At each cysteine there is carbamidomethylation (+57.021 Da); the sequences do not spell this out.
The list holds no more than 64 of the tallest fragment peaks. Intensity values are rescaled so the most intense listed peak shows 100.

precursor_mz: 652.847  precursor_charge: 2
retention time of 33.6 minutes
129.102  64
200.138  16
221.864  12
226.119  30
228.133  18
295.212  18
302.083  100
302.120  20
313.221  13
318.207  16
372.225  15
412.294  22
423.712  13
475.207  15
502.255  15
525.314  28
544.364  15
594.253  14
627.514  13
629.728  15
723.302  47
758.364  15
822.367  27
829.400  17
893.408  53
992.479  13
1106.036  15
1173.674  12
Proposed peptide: KALVAVEGDM(ox)QK (confidence 99%)
PTMs: oxidation on M10
Calculated mass: 1303.6806 Da
Share of listed intensity explained: 43%
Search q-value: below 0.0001
From protein: Elongation factor Ts (tsf, A0A3Q8CM13)
Position in protein: 25-36
Neutral mass: 1303.679 Da
Stretches of unproven order: K1-A2, G8-K12
Ions assigned:
594.25 → y5
723.30 → y6
822.37 → y7
893.41 → y8
992.48 → y9
200.14 → b2
313.22 → b3
412.29 → b4
129.10 → y1-H2O
295.21 → b3-H2O

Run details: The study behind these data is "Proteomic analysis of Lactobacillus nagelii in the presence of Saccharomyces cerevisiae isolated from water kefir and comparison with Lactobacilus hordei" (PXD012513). Digestion was done with trypsin. Note that the data were acquired on Q Exactive HF with HCD fragmentation.